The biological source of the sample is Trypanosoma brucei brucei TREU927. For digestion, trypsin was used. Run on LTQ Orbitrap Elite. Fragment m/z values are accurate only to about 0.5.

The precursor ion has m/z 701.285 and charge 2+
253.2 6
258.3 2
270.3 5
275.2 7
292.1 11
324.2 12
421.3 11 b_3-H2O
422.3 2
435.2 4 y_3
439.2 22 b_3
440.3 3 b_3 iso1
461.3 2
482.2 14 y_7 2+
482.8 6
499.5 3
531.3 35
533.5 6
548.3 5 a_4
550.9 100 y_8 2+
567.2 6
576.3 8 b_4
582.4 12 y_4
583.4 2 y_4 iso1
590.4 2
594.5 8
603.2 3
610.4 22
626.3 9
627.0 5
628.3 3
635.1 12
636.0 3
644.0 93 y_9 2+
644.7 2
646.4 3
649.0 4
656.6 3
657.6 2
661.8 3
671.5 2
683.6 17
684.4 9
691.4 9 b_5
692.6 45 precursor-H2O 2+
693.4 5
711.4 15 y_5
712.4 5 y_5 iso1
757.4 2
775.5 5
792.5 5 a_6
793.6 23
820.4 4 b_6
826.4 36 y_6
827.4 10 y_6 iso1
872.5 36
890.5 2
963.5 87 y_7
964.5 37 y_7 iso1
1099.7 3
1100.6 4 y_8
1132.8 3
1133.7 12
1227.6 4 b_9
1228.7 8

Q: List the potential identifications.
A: {"DWHHDEFMER": "99%"}